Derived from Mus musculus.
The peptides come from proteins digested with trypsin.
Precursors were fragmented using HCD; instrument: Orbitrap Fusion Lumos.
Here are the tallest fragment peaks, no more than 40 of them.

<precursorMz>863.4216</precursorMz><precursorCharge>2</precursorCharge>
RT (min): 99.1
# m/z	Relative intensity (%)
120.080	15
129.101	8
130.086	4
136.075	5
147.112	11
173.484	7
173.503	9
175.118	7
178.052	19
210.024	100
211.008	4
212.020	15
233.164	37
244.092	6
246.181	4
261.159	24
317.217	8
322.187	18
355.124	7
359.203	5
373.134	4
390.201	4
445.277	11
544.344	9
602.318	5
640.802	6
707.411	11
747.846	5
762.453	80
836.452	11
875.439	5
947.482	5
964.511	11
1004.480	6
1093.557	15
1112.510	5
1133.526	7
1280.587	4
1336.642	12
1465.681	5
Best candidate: FLEN[+0.9840]QEQEYVQAVK (confidence 90%); alternatively FLENQ[+0.9840]EQEYVQAVK (confidence 5%)
Explained intensity: 41%
Cleavages seen: 11 of 13
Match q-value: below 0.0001
Protein: Annexin A1 (Anxa1, P10107)
Position in protein: 13-26
Neutral mass: 1724.829 Da
Labelled peaks, taking the likeliest candidate: {"y1": 147.112, "y2": 246.181, "y3": 317.217, "y4": 445.277, "y5": 544.344, "y6": 707.411, "y7": 836.452, "y8": 964.511, "y9": 1093.557, "y11": 1336.642, "y12": 1465.681, "b2": 261.159, "b3": 390.201, "y1-18": 129.101, "y1-17": 130.086, "y8-17": 947.482, "a2": 233.164, "EN[+0.9840]Q-18 internal": 355.124, "EN[+0.9840]Q internal": 373.134, "imm(F)": 120.080, "imm(Y)": 136.075}